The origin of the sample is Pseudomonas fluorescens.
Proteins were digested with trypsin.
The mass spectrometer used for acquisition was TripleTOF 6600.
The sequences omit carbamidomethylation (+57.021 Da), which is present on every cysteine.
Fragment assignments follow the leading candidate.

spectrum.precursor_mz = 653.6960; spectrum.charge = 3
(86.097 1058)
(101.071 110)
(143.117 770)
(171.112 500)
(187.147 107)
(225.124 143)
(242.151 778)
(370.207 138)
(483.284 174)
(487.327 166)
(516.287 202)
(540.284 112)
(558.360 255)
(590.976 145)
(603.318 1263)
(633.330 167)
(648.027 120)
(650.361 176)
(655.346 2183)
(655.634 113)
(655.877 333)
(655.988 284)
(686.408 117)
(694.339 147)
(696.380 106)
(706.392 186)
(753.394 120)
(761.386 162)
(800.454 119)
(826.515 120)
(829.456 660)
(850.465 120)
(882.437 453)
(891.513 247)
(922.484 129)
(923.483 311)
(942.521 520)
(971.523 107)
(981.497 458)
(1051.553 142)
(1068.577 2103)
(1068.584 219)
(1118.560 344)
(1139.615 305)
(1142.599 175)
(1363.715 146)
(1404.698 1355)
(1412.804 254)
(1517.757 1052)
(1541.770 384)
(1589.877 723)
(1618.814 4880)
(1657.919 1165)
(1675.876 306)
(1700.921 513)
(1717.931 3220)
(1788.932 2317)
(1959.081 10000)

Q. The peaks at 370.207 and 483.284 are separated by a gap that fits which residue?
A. The gap equals 113.077 and corresponds to leucine or isoleucine (L/I), which has a residue mass of 113.084.

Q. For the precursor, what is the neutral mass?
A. 1958.066 Da, i.e. (m/z − 1.00728) × 3.

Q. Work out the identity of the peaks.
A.
ion	m/z
immonium L/I	86.097
immonium Q	101.071
b(2)-NH3	225.124
b(2)	242.151
b(3)	370.207
b(4)	483.284
y(5)	487.327
y(6)	558.360
parent-NH3³⁺	648.027
y(7)	686.408
y(8)	800.454
y(17)-H2O²⁺	850.465
b(8)	891.513
y(18)²⁺	923.483
y(10)	971.523
y(11)-NH3	1051.553
y(11)	1068.577
y(12)	1139.615
b(11)-NH3	1142.599
y(14)	1363.715
y(16)	1589.877
y(17)-NH3	1700.921
y(17)	1717.931
parent	1959.081

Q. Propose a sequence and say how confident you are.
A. IQQILSHAPGNNQAIGGLK
Est. probability: 99%

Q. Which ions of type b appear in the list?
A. b2, b3, b4 and b8.

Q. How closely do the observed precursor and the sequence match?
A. Referenced to the computed m/z of 653.6972, the error is -1.8 ppm.

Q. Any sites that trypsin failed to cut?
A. None were missed.

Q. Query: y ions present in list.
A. y5, y6, y7, y8, y10, y11, y12, y14, y16, y17 and y18.